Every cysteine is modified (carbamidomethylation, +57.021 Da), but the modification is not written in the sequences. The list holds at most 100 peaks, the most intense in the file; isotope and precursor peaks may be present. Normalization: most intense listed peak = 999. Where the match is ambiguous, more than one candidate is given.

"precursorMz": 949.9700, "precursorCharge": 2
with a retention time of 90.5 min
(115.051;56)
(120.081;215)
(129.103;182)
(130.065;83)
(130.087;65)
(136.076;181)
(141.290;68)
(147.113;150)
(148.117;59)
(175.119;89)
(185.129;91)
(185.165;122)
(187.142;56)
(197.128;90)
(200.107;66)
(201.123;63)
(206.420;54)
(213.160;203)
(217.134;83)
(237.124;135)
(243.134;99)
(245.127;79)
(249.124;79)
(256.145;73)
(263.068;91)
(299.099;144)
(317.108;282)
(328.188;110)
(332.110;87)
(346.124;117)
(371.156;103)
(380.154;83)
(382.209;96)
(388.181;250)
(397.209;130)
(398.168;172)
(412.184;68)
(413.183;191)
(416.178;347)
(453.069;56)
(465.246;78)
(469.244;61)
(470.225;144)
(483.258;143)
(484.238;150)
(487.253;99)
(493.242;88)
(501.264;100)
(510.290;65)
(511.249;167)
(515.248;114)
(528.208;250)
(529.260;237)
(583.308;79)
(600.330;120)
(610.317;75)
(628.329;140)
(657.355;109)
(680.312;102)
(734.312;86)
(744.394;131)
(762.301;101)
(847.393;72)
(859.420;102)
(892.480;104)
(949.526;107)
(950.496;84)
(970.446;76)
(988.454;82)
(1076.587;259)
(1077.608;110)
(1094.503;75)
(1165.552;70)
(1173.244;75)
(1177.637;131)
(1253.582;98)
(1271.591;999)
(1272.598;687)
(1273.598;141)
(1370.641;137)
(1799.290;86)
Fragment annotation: 147.113: y1 +K, 397.209: y3 +SY, 510.290: y4 +L, 657.355: y5 +F, 744.394: y6 +S, 859.420: y7 +D, 988.454: y8 +E, 1271.591: y10 +PW, 1370.641: y11 +V, 115.051: b2 +GG, 317.108: b4 +SD, 416.178: b5 +V, 529.260: b6 +L, 628.329: b7 +V, 129.103: y1-H2O, 130.087: y1-NH3, 970.446: y8-H2O, 1253.582: y10-H2O, 299.099: b4-H2O, 398.168: b5-H2O, 511.249: b6-H2O, 610.317: b7-H2O, 388.181: a5, 501.264: a6, 600.330: a7, 185.165: VL-CO internal, 197.128: VP internal, 201.123: LS internal, 213.160: VL internal, 328.188: DVL internal, 332.110: EDS internal, 413.183: PWE internal, 528.208: PWED internal, 120.081: Imm-F, 136.076: Imm-Y, 1272.598: y10+i, 1273.598: y10+2i
Top hit: GGSDVLVPWEDSFLSYK
P(correct): 0.90
Alternatives: none in contention
Theoretical neutral mass: 1897.9098 Da
Mass error: +8.2 ppm
Precursor neutral mass: 1897.925 Da

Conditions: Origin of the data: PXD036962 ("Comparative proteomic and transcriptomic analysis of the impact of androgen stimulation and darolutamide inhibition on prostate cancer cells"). Sample organism: Homo sapiens. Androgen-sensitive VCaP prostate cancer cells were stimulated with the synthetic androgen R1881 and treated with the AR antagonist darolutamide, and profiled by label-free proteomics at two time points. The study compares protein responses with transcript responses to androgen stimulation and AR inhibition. Sample conditions: strain: VCaP; material: prostate cancer cell line. Proteolysis was carried out with trypsin. The fragmentation method was HCD, and the measurements were made on Q Exactive Plus.